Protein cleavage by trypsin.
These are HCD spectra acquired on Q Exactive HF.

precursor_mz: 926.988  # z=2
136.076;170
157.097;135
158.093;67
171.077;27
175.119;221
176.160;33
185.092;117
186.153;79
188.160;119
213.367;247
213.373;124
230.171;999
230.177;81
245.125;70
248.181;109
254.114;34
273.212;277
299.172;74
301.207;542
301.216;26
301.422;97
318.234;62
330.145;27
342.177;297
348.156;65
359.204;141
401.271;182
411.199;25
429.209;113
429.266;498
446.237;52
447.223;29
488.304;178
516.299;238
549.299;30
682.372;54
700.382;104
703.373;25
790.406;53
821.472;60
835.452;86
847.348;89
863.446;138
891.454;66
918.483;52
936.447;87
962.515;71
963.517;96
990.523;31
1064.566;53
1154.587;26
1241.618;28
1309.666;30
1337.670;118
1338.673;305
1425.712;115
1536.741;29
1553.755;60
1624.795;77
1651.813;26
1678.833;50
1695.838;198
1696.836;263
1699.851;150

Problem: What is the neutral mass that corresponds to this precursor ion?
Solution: A neutral mass of 1851.961 Da follows from (m/z − 1.00728) × 2.

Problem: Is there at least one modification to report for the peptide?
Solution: Yep: a TMT 6/10/11-plex tag on the N-terminus.

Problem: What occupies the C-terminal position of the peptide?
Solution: Arginine (R).

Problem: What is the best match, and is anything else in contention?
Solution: (tmt)-AQSPSYVTSTGVSPSR
Probability: 0.99

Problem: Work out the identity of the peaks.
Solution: 136.076 imm(Y) | 157.097 internal GV | 158.093 y_1-NH3 | 175.119 y_1 | 185.092 internal SP | 230.171 cleaved tag | 245.125 y_2-NH3 | 273.212 a_1 | 301.207 b_1 | 330.145 internal PSY-H2O | 342.177 y_3-NH3 | 348.156 internal PSY | 359.204 y_3 | 401.271 a_2 | 429.209 y_4-NH3 | 429.266 b_2 | 446.237 y_4 | 447.223 internal PSYV | 488.304 a_3 | 516.299 b_3 | 682.372 b_5-H2O | 700.382 b_5 | 703.373 y_7 | 790.406 y_8 | 835.452 a_6 | 863.446 b_6 | 891.454 y_9 | 962.515 b_7 | 990.523 y_10 | 1337.670 y_13

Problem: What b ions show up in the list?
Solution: b1, b2, b3, b5, b6 and b7.